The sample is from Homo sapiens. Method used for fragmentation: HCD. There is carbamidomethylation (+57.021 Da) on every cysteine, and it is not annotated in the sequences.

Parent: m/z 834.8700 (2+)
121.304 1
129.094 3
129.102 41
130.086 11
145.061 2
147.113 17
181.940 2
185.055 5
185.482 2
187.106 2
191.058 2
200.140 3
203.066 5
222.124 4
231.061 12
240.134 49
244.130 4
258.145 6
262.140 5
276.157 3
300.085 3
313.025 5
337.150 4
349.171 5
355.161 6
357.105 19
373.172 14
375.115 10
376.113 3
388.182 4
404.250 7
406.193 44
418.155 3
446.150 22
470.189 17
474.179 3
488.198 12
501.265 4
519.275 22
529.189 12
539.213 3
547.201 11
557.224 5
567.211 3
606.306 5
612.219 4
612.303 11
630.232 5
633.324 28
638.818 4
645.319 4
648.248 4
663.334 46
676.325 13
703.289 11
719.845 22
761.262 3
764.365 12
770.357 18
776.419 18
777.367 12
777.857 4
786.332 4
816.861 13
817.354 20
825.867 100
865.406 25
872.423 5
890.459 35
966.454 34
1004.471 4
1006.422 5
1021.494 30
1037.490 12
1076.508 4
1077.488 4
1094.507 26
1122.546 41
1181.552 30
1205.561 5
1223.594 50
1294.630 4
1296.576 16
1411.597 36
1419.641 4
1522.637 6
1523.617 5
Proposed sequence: EKDDSGATTMNIGSDK
Estimated probability: 0.99
Chemical formula: C65H109N19O30S | Monoisotopic mass: 1667.7308 Da | Stretches of unproven order: none
What each peak is:
825.867 → precursor-H2O^2
240.134 → b2-H2O
406.193 → y4
129.102 → y1-H2O
1411.597 → y14
966.454 → y9
1181.552 → y12
633.324 → y6
1094.507 → y11
865.406 → y8
519.275 → y5
770.357 → y15^2
147.113 → y1
470.189 → b4-H2O
1296.576 → y13
373.172 → b3
1037.490 → y10
231.061 → internal DD
764.365 → y7
488.198 → b4
130.086 → y1-NH3
703.289 → b7
375.115 → internal DDSG
355.161 → b3-H2O
1522.637 → b15
258.145 → b2
262.140 → y2
557.224 → b5-H2O
349.171 → y3
203.066 → internal DS
185.055 → internal DS-H2O
244.130 → y2-H2O
786.332 → b8-H2O
1077.488 → y11-NH3
1076.508 → y11-H2O
388.182 → y4-H2O
501.265 → y5-H2O
145.061 → internal SG